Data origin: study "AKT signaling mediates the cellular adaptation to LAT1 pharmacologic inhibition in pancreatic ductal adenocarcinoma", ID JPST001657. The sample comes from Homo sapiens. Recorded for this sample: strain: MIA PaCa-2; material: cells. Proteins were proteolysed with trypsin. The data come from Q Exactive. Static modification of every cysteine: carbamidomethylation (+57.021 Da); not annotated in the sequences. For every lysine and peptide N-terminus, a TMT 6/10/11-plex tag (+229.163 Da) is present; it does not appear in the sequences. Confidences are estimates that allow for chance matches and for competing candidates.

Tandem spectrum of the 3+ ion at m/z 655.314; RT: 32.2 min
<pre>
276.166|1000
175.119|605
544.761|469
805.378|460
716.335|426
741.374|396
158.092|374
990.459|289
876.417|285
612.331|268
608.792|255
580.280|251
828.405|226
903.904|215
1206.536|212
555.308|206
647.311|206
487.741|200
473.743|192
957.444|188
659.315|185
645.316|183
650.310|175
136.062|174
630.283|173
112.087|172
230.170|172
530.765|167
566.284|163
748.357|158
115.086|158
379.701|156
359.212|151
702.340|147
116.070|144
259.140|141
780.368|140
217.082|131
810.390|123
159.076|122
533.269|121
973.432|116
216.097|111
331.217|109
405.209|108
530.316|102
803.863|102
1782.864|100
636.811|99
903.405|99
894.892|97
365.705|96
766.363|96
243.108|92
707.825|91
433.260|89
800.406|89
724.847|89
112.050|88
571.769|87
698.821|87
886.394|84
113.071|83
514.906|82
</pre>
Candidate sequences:
1. EGRGESENAGTNQETR (very high)
Mods: only the fixed ones | Formula: C73[13C]4H127N26[15N]O33 | Theoretical neutral mass: 1962.9194 Da | Bonds covered: 11 of 15 | Organism: Homo sapiens | Observed mass: 1962.920 Da
Ion assignments: Imm-R-NH3 at 112.087, y1-NH3 at 158.092, internal-GT at 159.076, y1 at 175.119, internal-TN at 216.097, internal-ES at 217.082, whole tag at 230.170, internal-NQ at 243.108, y2-NH3 at 259.140, y2 at 276.166, a1 at 331.217, b1 at 359.212, b5²⁺ at 379.701, y3 at 405.209, b7²⁺ at 487.741, y4 at 533.269, b8²⁺ at 544.761, b3-NH3 at 555.308, b9-NH3²⁺ at 571.769, b9²⁺ at 580.280, b10²⁺ at 608.792, b4-NH3 at 612.331, y5-NH3 at 630.283, y5 at 647.311, b11-H2O²⁺ at 650.310, b11²⁺ at 659.315, b12-NH3²⁺ at 707.825, b12²⁺ at 716.335, b5-NH3 at 741.374, y6 at 748.357, b13²⁺ at 780.368, y7 at 805.378, b6-NH3 at 828.405, y8 at 876.417, b7-NH3 at 957.444, y9-NH3 at 973.432, y9 at 990.459, y11 at 1206.536